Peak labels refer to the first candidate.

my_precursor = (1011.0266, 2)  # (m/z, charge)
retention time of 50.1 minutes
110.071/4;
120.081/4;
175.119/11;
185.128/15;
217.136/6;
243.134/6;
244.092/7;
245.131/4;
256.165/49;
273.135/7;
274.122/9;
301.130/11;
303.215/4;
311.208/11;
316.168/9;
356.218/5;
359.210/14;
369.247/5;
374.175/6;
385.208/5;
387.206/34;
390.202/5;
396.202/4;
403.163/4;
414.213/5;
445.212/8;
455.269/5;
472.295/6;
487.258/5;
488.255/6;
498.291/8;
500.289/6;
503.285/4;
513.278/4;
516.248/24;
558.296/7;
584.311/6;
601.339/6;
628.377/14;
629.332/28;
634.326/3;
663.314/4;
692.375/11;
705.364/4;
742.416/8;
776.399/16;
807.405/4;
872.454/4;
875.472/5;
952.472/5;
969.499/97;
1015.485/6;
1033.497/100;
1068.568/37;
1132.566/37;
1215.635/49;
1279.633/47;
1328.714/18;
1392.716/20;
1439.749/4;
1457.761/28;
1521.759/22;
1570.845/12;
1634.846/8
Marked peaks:
| m/z | ion |
|---|---|
| 175.119 | y1 |
| 303.215 | y2 |
| 692.375 | y5 |
| 807.405 | y6 |
| 1033.497 | y8 |
| 1132.566 | y9 |
| 1279.633 | y10 |
| 1392.716 | y11 |
| 1521.759 | y12 |
| 1634.846 | y13 |
| 185.128 | b2 |
| 256.165 | b3 |
| 387.206 | b4 |
| 500.289 | b5 |
| 629.332 | b6 |
| 742.416 | b7 |
| 628.377 | y5-CH4SO |
| 969.499 | y8-CH4SO |
| 1015.485 | y8-H2O |
| 1068.568 | y9-CH4SO |
| 1215.635 | y10-CH4SO |
| 1328.714 | y11-CH4SO |
| 1457.761 | y12-CH4SO |
| 1570.845 | y13-CH4SO |
| 359.210 | a4 |
| 472.295 | a5 |
| 601.339 | a6 |
| 217.136 | internal MI-CO |
| 243.134 | internal IE |
| 245.131 | internal MI |
| 274.122 | internal AAM |
| 316.168 | internal AMI |
| 356.218 | internal IEL |
| 374.175 | internal MIE |
| 390.202 | internal ELF |
| 445.212 | internal AMIE |
| 487.258 | internal MIEL |
| 503.285 | internal IELF |
| 120.081 | imm. F |
Peptide call: IAAMIELFVPEDELM[+15.9949]KR - near certain, 99%
Monoisotopic mass: 2020.0373 Da
Matched intensity: 82%
Bond coverage: 12 of 16
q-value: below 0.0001
Species: Prevotella intermedia
Measured neutral mass: 2020.039 Da
Order taken from the database: I1-A2, P10-E11, E13-M15

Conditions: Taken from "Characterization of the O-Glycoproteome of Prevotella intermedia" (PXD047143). In terms of species, the sample is from Prevotella intermedia ATCC 25611 = DSM 20706. Sample conditions: strain: ATCC 25611. Peptides were produced with trypsin as the protease. These spectra were measured on Orbitrap Fusion Lumos.